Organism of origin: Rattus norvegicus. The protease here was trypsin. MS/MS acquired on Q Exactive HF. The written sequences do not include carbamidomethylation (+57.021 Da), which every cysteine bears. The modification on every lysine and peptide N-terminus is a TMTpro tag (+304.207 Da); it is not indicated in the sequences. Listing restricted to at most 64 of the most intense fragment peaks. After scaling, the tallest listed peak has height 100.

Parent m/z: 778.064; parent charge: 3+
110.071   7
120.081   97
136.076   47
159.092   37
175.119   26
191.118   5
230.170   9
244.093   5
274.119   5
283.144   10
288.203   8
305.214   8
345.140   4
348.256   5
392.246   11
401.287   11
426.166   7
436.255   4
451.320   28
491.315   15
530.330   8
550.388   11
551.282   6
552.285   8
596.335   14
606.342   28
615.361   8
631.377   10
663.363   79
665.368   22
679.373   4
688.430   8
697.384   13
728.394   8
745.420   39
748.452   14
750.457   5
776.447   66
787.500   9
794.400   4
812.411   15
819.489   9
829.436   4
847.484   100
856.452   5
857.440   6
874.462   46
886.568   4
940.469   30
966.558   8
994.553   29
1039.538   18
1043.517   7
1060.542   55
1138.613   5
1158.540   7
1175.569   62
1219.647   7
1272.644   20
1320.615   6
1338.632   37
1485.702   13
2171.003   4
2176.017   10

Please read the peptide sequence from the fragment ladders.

Precursor at m/z 778.064 and 3+, hence neutral mass 2331.170 Da.

The y series is read from the C-terminus and starts from water plus a proton (19.018):
y1 175.119: +156.101 = R
y2 288.203: +113.084 = L/I
y3 401.287: +113.084 = L/I
y4 530.330: +129.043 = E
y5 631.377: +101.047 = T
y6 745.420: +114.043 = N
y7 874.462: +129.042 = E
y8 1060.542: +186.080 = W
y9 1175.569: +115.027 = D
y10 1338.632: +163.063 = Y
y11 1485.702: +147.070 = F
Subtract the last y ion from the whole peptide (MH+): 846.48 = an unread stretch

b ladder (N-terminus first), start = proton (1.007):
b1 392.246: +391.239 = S with the terminal +304.21
b2 491.315: +99.069 = V
b3 606.342: +115.027 = maybe D
b4 663.363: +57.021 = G
b5 776.447: +113.084 = L/I
b6 847.484: +71.037 = A
b7 994.553: +147.069 = F
b9 1272.644: +278.091 = a mass that would fit D + Y, or F + M, or M + M(+15.99)

Together the steps give SV[gap 115.027]GLAFYDWENTELLR, with each open stretch written as its mass. L stands for leucine or isoleucine, which have the same mass.

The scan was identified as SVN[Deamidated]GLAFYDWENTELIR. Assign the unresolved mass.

N[Deamidated] weighs 115.027, for the gap of 115.027.
Whole peptide: calculated 2331.171 Da, measured 2331.170.

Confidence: secure
Annotated peaks:
mz,ion
120.081,immonium F
136.076,immonium Y
159.092,immonium W
175.119,y(1)
244.093,internal-EN
288.203,y(2)
305.214,cleaved tag
345.140,internal-ENT
392.246,b(1)
401.287,y(3)
426.166,internal-FYD
491.315,b(2)
530.330,y(4)
606.342,b(3)
631.377,y(5)
663.363,b(4)
728.394,y(6)-NH3
745.420,y(6)
748.452,a(5)
776.447,b(5)
819.489,a(6)
847.484,b(6)
856.452,y(7)-H2O
857.440,y(7)-NH3
874.462,y(7)
966.558,a(7)
994.553,b(7)
1043.517,y(8)-NH3
1060.542,y(8)
1158.540,y(9)-NH3
1175.569,y(9)
1272.644,b(9)
1320.615,y(10)-H2O
1338.632,y(10)
1485.702,y(11)